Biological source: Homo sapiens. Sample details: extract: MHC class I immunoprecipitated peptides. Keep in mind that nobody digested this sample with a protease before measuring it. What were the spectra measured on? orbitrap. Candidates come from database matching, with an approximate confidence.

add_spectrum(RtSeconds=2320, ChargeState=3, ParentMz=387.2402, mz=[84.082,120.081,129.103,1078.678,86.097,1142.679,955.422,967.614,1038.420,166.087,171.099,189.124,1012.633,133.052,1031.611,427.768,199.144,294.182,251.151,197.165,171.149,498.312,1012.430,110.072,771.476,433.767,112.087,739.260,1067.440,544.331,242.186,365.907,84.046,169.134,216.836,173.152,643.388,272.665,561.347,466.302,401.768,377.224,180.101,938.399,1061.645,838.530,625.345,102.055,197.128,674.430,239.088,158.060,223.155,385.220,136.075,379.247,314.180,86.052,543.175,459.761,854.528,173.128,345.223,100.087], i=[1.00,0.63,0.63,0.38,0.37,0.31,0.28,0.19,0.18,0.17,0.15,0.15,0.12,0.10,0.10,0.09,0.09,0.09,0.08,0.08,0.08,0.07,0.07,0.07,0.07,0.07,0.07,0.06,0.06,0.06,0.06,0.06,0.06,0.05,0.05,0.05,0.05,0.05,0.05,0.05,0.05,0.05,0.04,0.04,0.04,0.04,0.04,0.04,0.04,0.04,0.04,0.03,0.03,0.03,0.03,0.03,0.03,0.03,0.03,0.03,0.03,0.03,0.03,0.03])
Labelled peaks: 166.087 = y1, 294.182 = y2, 544.331 = y4, 272.665 = y4^2+, 643.388 = y5, 771.476 = y6, 459.761 = y7^2+, 1031.611 = y8, 242.186 = b2, 377.224 = b6^2+, 433.767 = b7^2+, 854.528 = y7-64, 427.768 = y7-64^2+, 967.614 = y8-64, 365.907 = prec-64^3+, 379.247 = int HLK, 84.082 = imm. K-17, 86.097 = imm. L/I, 110.072 = imm. H, 120.081 = imm. F
Best candidate: KLM[Oxidation]KVHLKF
Conf.: 0.99
Mods: oxidation on M3; Formula: C55H94N14O11S; Matched intensity: 45%; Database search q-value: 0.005; Protein match: Dual E2 ubiquitin-conjugating enzyme/E3 ubiquitin-protein ligase BIRC6 (BIRC6, Q9NR09); Protein positions: 416-424; Taxon: Homo sapiens; Order not fixed by the main ion series: none